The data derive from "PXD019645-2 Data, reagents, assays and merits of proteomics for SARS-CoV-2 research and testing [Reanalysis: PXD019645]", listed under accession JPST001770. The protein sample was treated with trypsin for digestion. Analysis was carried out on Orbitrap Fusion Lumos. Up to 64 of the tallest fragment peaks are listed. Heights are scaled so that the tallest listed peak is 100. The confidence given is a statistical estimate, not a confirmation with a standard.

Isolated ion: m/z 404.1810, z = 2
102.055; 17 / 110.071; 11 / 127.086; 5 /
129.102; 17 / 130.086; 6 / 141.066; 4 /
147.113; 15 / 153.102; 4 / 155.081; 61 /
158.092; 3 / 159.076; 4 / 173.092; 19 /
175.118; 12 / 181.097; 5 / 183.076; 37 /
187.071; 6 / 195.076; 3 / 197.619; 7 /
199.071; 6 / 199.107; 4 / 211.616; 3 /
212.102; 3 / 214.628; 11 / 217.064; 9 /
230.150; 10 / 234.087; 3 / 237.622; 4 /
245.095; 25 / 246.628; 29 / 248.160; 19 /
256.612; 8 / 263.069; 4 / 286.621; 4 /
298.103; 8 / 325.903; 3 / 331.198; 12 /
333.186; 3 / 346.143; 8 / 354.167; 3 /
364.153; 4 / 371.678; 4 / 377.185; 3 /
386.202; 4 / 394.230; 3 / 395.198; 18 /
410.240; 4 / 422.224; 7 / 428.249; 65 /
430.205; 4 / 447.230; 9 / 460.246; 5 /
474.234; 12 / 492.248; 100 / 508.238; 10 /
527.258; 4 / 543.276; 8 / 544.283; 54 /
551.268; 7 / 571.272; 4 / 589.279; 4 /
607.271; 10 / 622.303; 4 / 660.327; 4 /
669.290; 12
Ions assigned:
y1	147.113
y2	248.160
y3	395.198
y4	492.248
y4++	246.628
y5	607.271
y1-H2O	129.102
y1-NH3	130.086
y2-H2O	230.150
y3-CH4SO	331.198
y3-H2O	377.185
y4-CH4SO	428.249
y4-H2O	474.234
y4-CH4SO++	214.628
y4-H2O++	237.622
y5-CH4SO	543.276
b2-H2O	183.076
b3-H2O	298.103
a1	102.055
a2	173.092
internal PM(ox)T	346.143
Ranking:
1) EADPM(ox)TK, 99%
Modifications: oxidation on M5 | Precursor error: -0.7 ppm | Matched intensity: 55% | Backbone bonds with an ion: 5 of 6 | Observed mass: 806.347 Da